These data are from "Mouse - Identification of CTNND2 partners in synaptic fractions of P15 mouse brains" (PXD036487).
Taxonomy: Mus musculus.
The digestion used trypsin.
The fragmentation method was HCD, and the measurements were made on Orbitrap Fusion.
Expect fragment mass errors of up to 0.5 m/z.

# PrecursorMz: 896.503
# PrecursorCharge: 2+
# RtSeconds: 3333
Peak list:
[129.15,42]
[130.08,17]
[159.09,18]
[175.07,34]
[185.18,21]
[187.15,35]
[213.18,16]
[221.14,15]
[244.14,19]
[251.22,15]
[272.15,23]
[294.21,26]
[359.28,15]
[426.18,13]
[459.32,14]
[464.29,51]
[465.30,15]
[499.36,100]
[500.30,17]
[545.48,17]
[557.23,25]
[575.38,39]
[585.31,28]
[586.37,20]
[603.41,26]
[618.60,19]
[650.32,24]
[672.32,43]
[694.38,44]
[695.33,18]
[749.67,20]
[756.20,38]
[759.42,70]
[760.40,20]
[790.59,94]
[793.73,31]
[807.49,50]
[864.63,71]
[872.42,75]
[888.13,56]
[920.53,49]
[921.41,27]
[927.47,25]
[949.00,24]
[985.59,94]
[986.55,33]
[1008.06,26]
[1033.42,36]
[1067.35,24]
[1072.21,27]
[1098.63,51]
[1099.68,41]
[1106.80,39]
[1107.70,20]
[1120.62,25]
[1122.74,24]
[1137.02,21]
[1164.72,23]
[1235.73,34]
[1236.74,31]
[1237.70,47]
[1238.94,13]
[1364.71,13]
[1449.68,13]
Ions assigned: {"y1+ +R": 175.07, "y3+ +AL": 359.28, "y5+ +PE": 585.31, "y6+ +S": 672.32, "y7+ +S": 759.42, "y8+ +L": 872.42, "y9+ +L": 985.59, "y10+ +L": 1098.63, "y11+ +H": 1235.73, "y11++": 618.60, "y12+ +E": 1364.71, "y14++ +SQ": 790.59, "b2+ +LV": 213.18, "b5+ +SQE": 557.23, "b6+ +H": 694.38, "b7+ +L": 807.49, "b8+ +L": 920.53, "b10+ +LS": 1120.62, "a2+": 185.18, "a3+": 272.15, "b6+ 13C": 695.33, "y7+ 13C": 760.40, "b8+ 13C": 921.41, "y9+ 13C": 986.55, "y10+ 13C": 1099.68, "y11+ 13C": 1236.74}
Candidate: LVSQEHLLLSSPEALR, probability 99%
Modifications: none | Matched intensity: 47% | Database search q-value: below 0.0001 | Protein: Protein shisa-7 (Shisa7, Q8C3Q5) | Residues: 428-443 | Species: Mus musculus | Order not fixed by the main ion series: L1-V2, S3-Q4, P12-E13, A14-L15